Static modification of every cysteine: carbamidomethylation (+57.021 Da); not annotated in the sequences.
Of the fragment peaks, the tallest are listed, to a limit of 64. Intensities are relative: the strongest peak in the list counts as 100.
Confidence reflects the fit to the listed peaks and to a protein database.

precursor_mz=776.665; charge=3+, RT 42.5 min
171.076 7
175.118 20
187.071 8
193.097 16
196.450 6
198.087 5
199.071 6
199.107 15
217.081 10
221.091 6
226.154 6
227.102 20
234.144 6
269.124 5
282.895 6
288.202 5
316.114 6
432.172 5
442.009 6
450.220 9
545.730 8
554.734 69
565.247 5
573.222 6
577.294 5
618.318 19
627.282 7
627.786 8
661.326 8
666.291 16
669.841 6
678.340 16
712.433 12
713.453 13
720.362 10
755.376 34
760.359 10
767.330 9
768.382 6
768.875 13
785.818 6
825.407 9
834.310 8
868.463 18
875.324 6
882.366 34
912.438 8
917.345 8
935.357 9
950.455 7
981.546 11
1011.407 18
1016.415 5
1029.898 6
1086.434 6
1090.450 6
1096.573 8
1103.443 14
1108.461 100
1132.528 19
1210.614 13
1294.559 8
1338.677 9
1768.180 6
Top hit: ADESTSQDTVSVPESETDSESK (very strong)
Calculated mass: 2326.9772 Da
Share of listed intensity explained: 49%
Cleavages seen: 12 of 21
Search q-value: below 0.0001
Protein: non-specific serine/threonine protein kinase (SLK, A0A671WEK7)
Organism: Sparus aurata
Order not shown by the fragments: A1-D2, S4-D8, S11-V12, S15-E16, S19-E20, S21-K22
Annotated peaks: 187.07 (b2+) | 199.07 (int(ES-H2O)) | 199.11 (int(PE-CO)) | 217.08 (int(ES)) | 227.10 (int(PE)) | 234.14 (y2+) | 316.11 (b3+) | 432.17 (int(TSQD)) | 450.22 (y4+) | 545.73 (y10-H2O++) | 554.73 (y10++) | 565.25 (y5+) | 666.29 (y6+) | 834.31 (b8+) | 882.37 (y8+) | 917.35 (b9-H2O+) | 935.36 (b9+) | 1011.41 (y9+) | 1016.42 (b10-H2O+) | 1090.45 (y10-H2O+) | 1103.44 (b11-H2O+) | 1108.46 (y10+) | 1294.56 (y12+)
Probable co-eluting peptide: NTQNDLLHSENIR (2+, m/z 777.39): 175.12 (y1+) | 288.20 (y2+) | 573.22 (b5+) | 618.32 (y5+) | 755.38 (y6+) | 868.46 (y7+) | 981.55 (y8+) | 1096.57 (y9+) | 1210.61 (y10+) | 1338.68 (y11+)

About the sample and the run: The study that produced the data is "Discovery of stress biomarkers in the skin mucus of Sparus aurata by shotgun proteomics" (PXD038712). Sample: Sparus aurata. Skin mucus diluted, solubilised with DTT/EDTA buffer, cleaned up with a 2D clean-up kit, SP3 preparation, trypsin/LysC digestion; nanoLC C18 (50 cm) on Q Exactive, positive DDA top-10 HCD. The sample: material: skin mucus; treatment: hypoxia. Proteins were proteolysed with trypsin. The measurements were made on Q Exactive.